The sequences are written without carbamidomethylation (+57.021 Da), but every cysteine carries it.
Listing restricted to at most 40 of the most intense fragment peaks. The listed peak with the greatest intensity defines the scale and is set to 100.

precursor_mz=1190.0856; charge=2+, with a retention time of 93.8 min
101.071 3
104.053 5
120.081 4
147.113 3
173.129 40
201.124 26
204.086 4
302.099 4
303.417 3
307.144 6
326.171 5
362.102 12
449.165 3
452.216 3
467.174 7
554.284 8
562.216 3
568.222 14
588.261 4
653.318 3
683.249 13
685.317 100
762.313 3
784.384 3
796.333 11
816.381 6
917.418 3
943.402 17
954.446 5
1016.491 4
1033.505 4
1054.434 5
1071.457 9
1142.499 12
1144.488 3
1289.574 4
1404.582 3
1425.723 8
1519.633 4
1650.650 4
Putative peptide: VN(deam)GEPLDLDPGQTLIYYVDEK (tentative)
Observed mass: 2378.157 Da
Matched peaks: 1425.72 y12; 816.38 y6; 954.45 b9; 147.11 y1; 101.07 imm. Q; 653.32 y5

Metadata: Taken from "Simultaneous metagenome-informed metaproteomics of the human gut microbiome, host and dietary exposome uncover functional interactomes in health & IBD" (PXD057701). Species in the dataset: Homo sapiens and Mus musculus. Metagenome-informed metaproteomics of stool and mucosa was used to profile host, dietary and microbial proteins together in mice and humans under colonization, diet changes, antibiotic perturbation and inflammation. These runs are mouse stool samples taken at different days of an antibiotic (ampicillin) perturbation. The digest was prepared with trypsin. Fragmentation by HCD.